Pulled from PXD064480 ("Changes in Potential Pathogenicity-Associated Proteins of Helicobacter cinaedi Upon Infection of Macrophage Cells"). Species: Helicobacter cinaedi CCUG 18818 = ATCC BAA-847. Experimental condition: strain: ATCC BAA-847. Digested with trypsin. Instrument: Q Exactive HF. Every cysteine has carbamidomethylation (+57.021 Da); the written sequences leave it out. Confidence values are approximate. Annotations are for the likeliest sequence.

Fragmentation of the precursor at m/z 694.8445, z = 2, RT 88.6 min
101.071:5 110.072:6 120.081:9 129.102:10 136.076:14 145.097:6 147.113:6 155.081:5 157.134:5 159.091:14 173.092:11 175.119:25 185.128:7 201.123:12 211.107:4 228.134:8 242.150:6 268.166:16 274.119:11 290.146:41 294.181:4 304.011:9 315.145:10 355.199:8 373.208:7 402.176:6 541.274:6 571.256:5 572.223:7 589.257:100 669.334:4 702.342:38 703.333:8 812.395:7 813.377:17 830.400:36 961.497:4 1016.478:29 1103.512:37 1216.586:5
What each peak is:
- Imm-Q, 101.07
- a2, 145.10
- b2-H2O, 155.08
- Imm-W, 159.09
- b2, 173.09
- y1, 175.12
- int. LS, 201.12
- int. QI, 242.15
- b3-H2O, 268.17
- int. SW, 274.12
- y2, 290.15
- int. WQ, 315.15
- b4-H2O, 355.20
- b4, 373.21
- int. SWQ, 402.18
- b5-H2O, 541.27
- y5, 589.26
- b6-H2O, 669.33
- y6, 702.34
- y7-H2O, 812.40
- y7-NH3, 813.38
- y7, 830.40
- y8, 1016.48
- y9, 1103.51
- y10, 1216.59
Match: ATLSWQIPSDDR
Posterior probability: 99%
Modified residues: none
Elemental formula: C60H93N17O21
Calculated mass: 1387.6732 Da
Precursor error: +0.9 ppm
Matched intensity: 81%
Cleavages seen: 8 of 11
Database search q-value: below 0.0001
Protein: Fibronectin type III domain protein (HCBAA847_1907, A0AAI8MNT0)
Protein positions: 343-354
Taxon: Helicobacter cinaedi